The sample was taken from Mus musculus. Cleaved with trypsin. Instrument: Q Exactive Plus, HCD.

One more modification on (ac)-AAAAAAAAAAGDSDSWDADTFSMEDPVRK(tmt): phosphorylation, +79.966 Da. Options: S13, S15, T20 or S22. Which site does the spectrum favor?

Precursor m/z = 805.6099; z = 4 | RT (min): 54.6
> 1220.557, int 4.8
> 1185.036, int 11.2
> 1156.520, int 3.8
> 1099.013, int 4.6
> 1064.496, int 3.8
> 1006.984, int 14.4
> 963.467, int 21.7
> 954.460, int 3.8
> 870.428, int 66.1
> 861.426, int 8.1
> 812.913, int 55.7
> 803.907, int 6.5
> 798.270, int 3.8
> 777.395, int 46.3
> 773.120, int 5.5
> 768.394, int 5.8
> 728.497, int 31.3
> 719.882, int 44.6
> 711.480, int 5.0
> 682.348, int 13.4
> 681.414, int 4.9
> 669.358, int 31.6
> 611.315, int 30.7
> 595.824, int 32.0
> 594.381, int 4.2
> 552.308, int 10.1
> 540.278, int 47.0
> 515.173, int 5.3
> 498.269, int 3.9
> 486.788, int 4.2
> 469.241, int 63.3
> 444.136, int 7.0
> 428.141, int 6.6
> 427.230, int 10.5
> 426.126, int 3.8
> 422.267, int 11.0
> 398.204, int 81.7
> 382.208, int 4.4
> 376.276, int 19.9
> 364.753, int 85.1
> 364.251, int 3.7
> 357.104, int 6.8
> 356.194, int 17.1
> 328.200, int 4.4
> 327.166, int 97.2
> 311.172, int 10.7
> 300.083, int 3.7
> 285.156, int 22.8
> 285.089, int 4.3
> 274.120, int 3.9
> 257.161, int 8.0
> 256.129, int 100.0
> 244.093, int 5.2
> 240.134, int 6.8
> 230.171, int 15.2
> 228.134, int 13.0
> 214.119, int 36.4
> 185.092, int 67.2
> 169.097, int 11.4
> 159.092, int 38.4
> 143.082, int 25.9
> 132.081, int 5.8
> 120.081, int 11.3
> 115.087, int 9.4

Judged by y15++ at 1006.984 and y16++ at 1064.496, the fit is to S13 and not to S15. What is seen for y11++ at 777.395, y12++ at 812.913 and y13++ at 870.428 fits S13 and does not fit T20. A fit to y11++ at 777.395, y12++ at 812.913 and y13++ at 870.428 is obtained with S13 and not with S22. The position is S13, as in (ac)-AAAAAAAAAAGDS(ph)DSWDADTFSMEDPVRK(tmt).

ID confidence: confident
Peaks accounted for: 376.276 -> y1, 728.497 -> y4, 364.753 -> y4++, 422.267 -> y5++, 486.788 -> y6++, 552.308 -> y7++, 595.824 -> y8++, 669.358 -> y9++, 719.882 -> y10++, 777.395 -> y11++, 812.913 -> y12++, 870.428 -> y13++, 963.467 -> y14++, 1006.984 -> y15++, 1064.496 -> y16++, 185.092 -> b2, 256.129 -> b3, 327.166 -> b4, 398.204 -> b5, 469.241 -> b6, 540.278 -> b7, 611.315 -> b8, 682.348 -> b9, 768.394 -> y11-H2O++, 803.907 -> y12-H2O++, 861.426 -> y13-H2O++, 954.460 -> y14-H2O++, 1099.013 -> y17-H3PO4++, 1156.520 -> y18-H3PO4++, 1185.036 -> y19-H3PO4++, 1220.557 -> y20-H3PO4++, 228.134 -> a3, 115.087 -> AA-CO internal, 143.082 -> AA internal, 214.119 -> AAA internal, 244.093 -> AGD internal, 274.120 -> SW internal, 285.156 -> AAAA internal, 120.081 -> immonium F, 159.092 -> immonium W, 230.171 -> tag ion